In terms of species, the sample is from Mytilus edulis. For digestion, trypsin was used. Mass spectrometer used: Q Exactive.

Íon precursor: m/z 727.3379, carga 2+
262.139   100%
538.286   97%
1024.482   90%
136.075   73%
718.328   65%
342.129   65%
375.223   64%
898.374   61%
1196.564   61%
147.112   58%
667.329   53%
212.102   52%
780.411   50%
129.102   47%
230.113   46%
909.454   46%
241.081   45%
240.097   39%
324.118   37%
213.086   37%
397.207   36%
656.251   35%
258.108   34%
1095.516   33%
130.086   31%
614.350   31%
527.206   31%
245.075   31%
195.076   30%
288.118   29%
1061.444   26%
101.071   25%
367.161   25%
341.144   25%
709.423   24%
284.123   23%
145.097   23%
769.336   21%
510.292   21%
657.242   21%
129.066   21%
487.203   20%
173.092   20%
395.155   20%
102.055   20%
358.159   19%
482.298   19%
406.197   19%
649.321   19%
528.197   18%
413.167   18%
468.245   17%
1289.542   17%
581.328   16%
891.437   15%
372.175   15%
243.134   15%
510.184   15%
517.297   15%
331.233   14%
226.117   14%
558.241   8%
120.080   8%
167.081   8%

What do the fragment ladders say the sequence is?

Charge 2+ and m/z 727.3379 put the neutral mass of the precursor at 1452.661 Da.

For the y series, read from the C-terminus and start from water plus a proton (19.018):
y1 147.112: +128.094 = K
y2 262.139: +115.027 = D
y3 375.223: +113.084 = L/I
y4 538.286: +163.063 = Y
y5 667.329: +129.043 = E
y6 780.411: +113.082 = L/I
y7 909.454: +129.043 = E
y8 1024.482: +115.028 = D
y9 1095.516: +71.034 = A
y10 1196.564: +101.048 = T
Delta (MH+ - last y): 257.10 = perhaps A + W, or E + Q (order unknown)

These singly charged ions give only part of the sequence: [gap 257.10]TADELEYLDK. Each L may be isoleucine.

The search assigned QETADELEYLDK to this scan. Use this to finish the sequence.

257.10: QE, 257.101 by calculation
Peptide mass: 1452.662 Da (calculated).

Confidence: 0.99
Peak annotations: 147.112 (y1) | 262.139 (y2) | 375.223 (y3) | 538.286 (y4) | 667.329 (y5) | 780.411 (y6) | 909.454 (y7) | 1024.482 (y8) | 1095.516 (y9) | 1196.564 (y10) | 258.108 (b2) | 129.102 (y1-H2O) | 130.086 (y1-NH3) | 649.321 (y5-H2O) | 891.437 (y7-H2O) | 240.097 (b2-H2O) | 241.081 (b2-NH3) | 341.144 (b3-H2O) | 342.129 (b3-NH3) | 413.167 (b4-NH3) | 527.206 (b5-H2O) | 528.197 (b5-NH3) | 656.251 (b6-H2O) | 769.336 (b7-H2O) | 898.374 (b8-H2O) | 1061.444 (b9-H2O) | 1289.542 (b11-H2O) | 101.071 (a1) | 230.113 (a2) | 718.328 (precursor-H2O^2+) | 145.097 (int TA-CO) | 173.092 (int TA) | 243.134 (int EL) | 245.075 (int DE) | 288.118 (int TAD) | 358.159 (int DEL) | 372.175 (int ELE) | 406.197 (int LEY) | 487.203 (int DELE) | 102.055 (imm E) | 136.075 (imm Y)